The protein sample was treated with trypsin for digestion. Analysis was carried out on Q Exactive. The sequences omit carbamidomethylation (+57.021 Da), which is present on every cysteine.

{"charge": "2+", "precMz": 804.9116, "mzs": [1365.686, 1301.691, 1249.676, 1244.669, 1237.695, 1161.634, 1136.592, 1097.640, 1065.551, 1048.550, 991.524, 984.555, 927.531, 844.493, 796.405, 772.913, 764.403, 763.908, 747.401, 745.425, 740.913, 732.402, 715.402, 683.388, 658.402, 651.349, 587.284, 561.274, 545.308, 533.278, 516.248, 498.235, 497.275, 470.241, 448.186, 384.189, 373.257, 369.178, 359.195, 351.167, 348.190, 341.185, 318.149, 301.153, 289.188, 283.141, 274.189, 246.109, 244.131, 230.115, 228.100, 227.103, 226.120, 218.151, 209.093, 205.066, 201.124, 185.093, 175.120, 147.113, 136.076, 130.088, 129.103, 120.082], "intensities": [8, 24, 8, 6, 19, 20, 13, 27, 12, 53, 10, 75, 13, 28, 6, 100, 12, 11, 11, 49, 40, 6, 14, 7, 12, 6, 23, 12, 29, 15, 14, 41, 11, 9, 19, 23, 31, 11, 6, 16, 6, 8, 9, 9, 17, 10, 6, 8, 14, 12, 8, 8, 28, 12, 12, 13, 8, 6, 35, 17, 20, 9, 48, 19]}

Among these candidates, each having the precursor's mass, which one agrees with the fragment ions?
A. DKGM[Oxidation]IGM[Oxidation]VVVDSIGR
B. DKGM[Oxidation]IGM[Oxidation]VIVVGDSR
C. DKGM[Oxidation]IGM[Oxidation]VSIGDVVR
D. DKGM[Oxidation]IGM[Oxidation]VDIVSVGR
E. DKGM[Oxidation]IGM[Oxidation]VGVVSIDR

It's C: DKGM[Oxidation]IGM[Oxidation]VSIGDVVR. A count of matched b and y ions gives 12 for A, 13 for B, 15 for C, 12 for D and 12 for E.

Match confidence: 99%
Matched peaks: 175.120 -> y1, 226.120 -> b2-18, 227.103 -> b2-17, 244.131 -> b2, 274.189 -> y2, 283.141 -> b3-18, 301.153 -> b3, 318.149 -> internal GM[Oxidation]I, 373.257 -> y3, 384.189 -> b4-64, 448.186 -> b4, 497.275 -> b5-64, 533.278 -> a5, 545.308 -> y5, 561.274 -> b5, 715.402 -> y14-64^2, 745.425 -> y7, 747.401 -> y14^2, 772.913 -> prec-64^2, 796.405 -> prec-17^2, 844.493 -> y8, 927.531 -> y9-64, 984.555 -> y10-64, 991.524 -> y9, 1048.550 -> y10, 1097.640 -> y11-64, 1161.634 -> y11, 1244.669 -> y12-64, 1301.691 -> y13-64, 1365.686 -> y13